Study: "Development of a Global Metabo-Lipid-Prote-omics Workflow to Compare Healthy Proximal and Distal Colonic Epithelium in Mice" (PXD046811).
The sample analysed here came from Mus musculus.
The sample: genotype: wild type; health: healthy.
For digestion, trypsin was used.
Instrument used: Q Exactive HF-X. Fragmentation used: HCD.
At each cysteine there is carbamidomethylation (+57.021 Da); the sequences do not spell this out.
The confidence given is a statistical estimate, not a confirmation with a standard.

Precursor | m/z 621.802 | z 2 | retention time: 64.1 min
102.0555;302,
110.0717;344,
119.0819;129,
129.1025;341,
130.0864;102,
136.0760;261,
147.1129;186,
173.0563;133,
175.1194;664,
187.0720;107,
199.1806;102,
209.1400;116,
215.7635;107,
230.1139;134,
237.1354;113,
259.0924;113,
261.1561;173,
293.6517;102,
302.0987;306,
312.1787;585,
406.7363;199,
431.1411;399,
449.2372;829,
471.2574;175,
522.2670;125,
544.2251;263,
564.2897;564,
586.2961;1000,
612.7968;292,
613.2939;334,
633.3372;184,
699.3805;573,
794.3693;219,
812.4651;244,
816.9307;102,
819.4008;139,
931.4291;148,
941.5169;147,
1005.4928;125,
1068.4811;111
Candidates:
- EDGELIEYFK, 95%
Modifications: none; Elemental formula: C57H83N11O20; Monoisotopic mass: 1241.5816 Da; Intensity explained: 52%; Bond coverage: 5 of 9; Protein: Translation initiation factor eIF2B subunit alpha (Eif2b1, Q99LC8); Species: Mus musculus; Neutral mass: 1241.589 Da; Residues the ladder does not order: E1-G3, E7-F9
Assigned peaks:
102.0555;302 (a1),
110.0717;344 (unknown),
119.0819;129 (unknown),
129.1025;341 (y1-18),
130.0864;102 (y1-17),
136.0760;261 (imm Y),
147.1129;186 (y1),
173.0563;133 (int. DG),
175.1194;664 (unknown),
187.0720;107 (int. GE),
199.1806;102 (unknown),
209.1400;116 (unknown),
215.7635;107 (unknown),
230.1139;134 (unknown),
237.1354;113 (unknown),
259.0924;113 (unknown),
261.1561;173 (unknown),
293.6517;102 (unknown),
302.0987;306 (b3),
312.1787;585 (unknown),
406.7363;199 (y6^2),
431.1411;399 (b4),
449.2372;829 (unknown),
471.2574;175 (y7^2),
522.2670;125 (unknown),
544.2251;263 (b5),
564.2897;564 (unknown),
586.2961;1000 (y4),
612.7968;292 (p-18^2),
613.2939;334 (p-17^2),
633.3372;184 (unknown),
699.3805;573 (y5),
794.3693;219 (unknown),
812.4651;244 (y6),
816.9307;102 (unknown),
819.4008;139 (unknown),
931.4291;148 (b8-18),
941.5169;147 (y7),
1005.4928;125 (unknown),
1068.4811;111 (unknown)